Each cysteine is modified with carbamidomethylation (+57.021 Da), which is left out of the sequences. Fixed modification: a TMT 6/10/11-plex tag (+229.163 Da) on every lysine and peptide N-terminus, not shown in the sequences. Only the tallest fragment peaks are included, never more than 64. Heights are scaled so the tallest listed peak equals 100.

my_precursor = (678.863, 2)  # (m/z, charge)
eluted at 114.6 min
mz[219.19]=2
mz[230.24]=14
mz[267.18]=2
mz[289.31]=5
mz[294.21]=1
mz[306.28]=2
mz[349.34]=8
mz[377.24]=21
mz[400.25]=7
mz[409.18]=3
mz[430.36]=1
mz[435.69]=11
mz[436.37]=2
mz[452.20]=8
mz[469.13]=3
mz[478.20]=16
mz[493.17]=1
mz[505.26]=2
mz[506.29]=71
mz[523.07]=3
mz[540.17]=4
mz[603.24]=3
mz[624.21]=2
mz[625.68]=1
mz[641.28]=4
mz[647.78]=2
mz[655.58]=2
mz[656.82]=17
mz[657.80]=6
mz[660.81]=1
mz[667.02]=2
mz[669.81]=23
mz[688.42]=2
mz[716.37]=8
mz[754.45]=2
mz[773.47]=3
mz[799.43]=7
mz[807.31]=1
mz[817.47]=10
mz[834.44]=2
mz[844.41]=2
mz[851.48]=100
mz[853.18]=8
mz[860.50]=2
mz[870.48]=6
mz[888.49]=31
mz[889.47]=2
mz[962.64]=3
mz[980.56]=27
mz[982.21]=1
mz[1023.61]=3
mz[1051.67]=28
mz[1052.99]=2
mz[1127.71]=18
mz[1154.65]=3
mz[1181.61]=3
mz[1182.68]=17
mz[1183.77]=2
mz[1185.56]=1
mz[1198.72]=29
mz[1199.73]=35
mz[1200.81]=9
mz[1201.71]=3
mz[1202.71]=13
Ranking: {"FEPLTAYMR": 0.99}
Mods: only the fixed ones
Elemental formula: C60[13C]4H98N13[15N]O16S
Intensity explained: 65%
Cleavages seen: 8 of 8
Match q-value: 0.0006
Neutral mass: 1355.711 Da
Stretches of unproven order: none
Ions assigned: a1 (349.34), b1 (377.24), y3-NH3 (452.20), y3 (469.13), a2 (478.20), b2 (506.29), y4 (540.17), b3 (603.24), y5 (641.28), precursor-H2O 2+ (669.81), b4 (716.37), b5-H2O (799.43), b5 (817.47), y7-NH3 (834.44), y7 (851.48), b6-H2O (870.48), b6 (888.49), b6 isotope (889.47), y8 (980.56), a7 (1023.61), b7 (1051.67), a8 (1154.65), b8 (1182.68), b8 isotope (1183.77)

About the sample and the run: The analysed material came from Paratrimastix pyriformis. Sample details: material: cells; tmt channels: differential centrifugation subcellular fractions (LOPIT). The digestion used trypsin. Spectra were recorded on Orbitrap Fusion using CID fragmentation. MS2 resolution: low (0.5 m/z tolerance).